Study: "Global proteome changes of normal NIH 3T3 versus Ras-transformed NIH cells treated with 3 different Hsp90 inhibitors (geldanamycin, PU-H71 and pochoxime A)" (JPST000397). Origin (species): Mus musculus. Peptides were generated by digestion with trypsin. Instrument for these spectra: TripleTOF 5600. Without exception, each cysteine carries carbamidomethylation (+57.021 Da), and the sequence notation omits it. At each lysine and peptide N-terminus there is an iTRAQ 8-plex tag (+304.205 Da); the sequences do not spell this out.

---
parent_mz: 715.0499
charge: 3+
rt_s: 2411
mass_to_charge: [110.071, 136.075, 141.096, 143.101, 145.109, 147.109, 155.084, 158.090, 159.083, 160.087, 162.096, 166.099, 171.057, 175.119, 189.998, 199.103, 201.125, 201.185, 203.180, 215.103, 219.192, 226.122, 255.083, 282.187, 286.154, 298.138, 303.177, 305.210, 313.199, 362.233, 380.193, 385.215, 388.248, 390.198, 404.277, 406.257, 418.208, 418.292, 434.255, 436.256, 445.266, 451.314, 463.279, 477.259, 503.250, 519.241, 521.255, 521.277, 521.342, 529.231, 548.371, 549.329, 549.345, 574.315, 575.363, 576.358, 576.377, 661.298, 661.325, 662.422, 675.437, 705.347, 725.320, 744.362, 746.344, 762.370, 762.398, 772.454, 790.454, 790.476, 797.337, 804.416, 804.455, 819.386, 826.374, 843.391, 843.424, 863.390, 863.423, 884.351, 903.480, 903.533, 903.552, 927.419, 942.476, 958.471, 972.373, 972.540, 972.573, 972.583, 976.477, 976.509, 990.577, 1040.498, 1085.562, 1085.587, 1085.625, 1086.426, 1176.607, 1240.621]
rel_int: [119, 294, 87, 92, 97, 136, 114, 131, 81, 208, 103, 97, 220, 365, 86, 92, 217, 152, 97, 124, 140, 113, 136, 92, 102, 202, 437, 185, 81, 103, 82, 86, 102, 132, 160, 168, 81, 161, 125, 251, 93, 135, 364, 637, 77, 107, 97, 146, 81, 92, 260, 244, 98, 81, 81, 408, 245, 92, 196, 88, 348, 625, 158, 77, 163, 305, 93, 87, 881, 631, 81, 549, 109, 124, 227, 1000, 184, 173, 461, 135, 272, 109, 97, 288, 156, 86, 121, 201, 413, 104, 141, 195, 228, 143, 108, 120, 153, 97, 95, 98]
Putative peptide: TGIVDISILTTGM[Oxidation]SATSR
Confidence: 90%
Lower-ranked matches: -
Modifications: oxidation on M13 | Chemical formula: C83[13C]7H159N24[15N]O32S | Intensity explained: 33% | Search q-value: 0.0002 | Residues whose order the peaks leave open: G12-M13, S14-S17
Annotated peaks: 175.119 (y1 +R) | 521.277 (y5) | 725.320 (y7 +GM[Oxidation]) | 826.374 (y8 +T) | 927.419 (y9 +T) | 1040.498 (y10 +L) | 1240.621 (y12 +SI) | 406.257 (b1 +T) | 463.279 (b2 +G) | 576.358 (b3 +I) | 675.437 (b4 +V) | 790.454 (b5 +D) | 903.552 (b6 +I) | 990.577 (b7 +S) | 158.090 (y1-NH3) | 503.250 (y5-H2O) | 661.325 (y7-CH4SO) | 762.370 (y8-CH4SO) | 863.423 (y9-CH4SO) | 976.509 (y10-CH4SO) | 445.266 (b2-H2O) | 772.454 (b5-H2O) | 972.573 (b7-H2O) | 548.371 (a3) | 305.210 (intact tag)